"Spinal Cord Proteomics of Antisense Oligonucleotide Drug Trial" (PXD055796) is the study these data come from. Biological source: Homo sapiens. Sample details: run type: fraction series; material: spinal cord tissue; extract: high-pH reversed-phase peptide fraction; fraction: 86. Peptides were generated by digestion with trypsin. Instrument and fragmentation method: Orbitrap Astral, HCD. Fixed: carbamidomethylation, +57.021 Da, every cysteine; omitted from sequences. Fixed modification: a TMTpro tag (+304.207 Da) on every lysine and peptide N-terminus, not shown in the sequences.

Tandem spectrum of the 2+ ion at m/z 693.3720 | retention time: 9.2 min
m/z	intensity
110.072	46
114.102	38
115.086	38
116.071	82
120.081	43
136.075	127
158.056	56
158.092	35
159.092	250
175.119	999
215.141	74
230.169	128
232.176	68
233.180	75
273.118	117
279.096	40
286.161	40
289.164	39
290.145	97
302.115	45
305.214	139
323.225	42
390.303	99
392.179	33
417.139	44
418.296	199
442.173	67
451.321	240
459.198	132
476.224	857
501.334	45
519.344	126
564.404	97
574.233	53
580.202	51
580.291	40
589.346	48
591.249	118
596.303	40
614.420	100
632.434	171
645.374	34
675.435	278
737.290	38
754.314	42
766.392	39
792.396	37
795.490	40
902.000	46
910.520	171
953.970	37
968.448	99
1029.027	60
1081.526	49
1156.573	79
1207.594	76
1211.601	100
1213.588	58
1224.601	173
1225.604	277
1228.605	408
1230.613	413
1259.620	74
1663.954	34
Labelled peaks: 175.119 -> y1, 290.145 -> y2, 476.224 -> y3, 591.249 -> y4, 754.314 -> y5, 968.448 -> y7, 418.296 -> b1, 519.344 -> b2, 632.434 -> b3, 795.490 -> b4, 910.520 -> b5, 158.092 -> y1-NH3, 273.118 -> y2-NH3, 459.198 -> y3-NH3, 574.233 -> y4-NH3, 737.290 -> y5-NH3, 501.334 -> b2-H2O, 614.420 -> b3-H2O, 390.303 -> a1, 215.141 -> internal-TI, 279.096 -> internal-YD, 302.115 -> internal-DW, 392.179 -> internal-IYD, 417.139 -> internal-DWD, 580.202 -> internal-YDWD, 136.075 -> imm. Y, 159.092 -> imm. W, 305.214 -> cleaved tag
Suggested sequence: LTIYDWDR, 99%
Monoisotopic mass: 1384.7312 Da
Matched intensity: 55%
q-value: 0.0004
Precursor neutral mass: 1384.729 Da
Stretches of unproven order: none